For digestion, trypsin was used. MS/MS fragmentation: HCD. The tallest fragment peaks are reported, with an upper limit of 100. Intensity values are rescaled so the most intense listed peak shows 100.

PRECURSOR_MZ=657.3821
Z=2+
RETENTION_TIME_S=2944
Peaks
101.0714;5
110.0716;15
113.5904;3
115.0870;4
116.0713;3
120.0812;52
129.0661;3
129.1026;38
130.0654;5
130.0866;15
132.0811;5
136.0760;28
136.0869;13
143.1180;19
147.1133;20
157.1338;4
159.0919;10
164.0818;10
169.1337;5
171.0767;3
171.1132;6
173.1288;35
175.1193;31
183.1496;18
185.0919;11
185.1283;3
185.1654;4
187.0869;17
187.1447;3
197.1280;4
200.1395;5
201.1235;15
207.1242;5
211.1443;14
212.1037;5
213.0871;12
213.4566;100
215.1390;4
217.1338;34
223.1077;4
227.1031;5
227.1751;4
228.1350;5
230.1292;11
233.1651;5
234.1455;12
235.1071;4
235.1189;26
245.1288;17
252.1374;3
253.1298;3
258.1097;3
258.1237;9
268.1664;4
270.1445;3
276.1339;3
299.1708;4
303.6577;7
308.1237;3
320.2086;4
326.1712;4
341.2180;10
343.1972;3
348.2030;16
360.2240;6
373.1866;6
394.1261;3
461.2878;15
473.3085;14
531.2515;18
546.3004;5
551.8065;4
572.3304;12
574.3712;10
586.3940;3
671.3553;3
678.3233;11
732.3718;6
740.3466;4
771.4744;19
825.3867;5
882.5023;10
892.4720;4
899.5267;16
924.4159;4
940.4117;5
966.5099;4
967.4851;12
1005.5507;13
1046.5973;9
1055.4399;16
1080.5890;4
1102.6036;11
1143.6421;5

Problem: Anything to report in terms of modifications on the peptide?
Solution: No.

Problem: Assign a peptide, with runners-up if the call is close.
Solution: AVPFQNAILNVK, very high

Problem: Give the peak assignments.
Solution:
101.0714: Q immonium
120.0812: F immonium
129.1026: y1-H2O
130.0866: y1-NH3
143.1180: a2
147.1133: y1
171.1132: b2
268.1664: b3
299.1708: internal NAI
341.2180: internal ILN
343.1972: y3-NH3
360.2240: y3
373.1866: internal PFQ
473.3085: y4
572.3304: y10++
586.3940: y5
671.3553: internal PFQNAI
771.4744: y7
882.5023: y8-NH3
899.5267: y8
1046.5973: y9
1143.6421: y10
Likely co-fragmented peptide: AWDDFFPGSDR/2 at m/z 656.78, with y1 175.1193, b2 258.1237, y5 531.2515, y6 678.3233, y7 825.3867, y8 940.4117, y9 1055.4399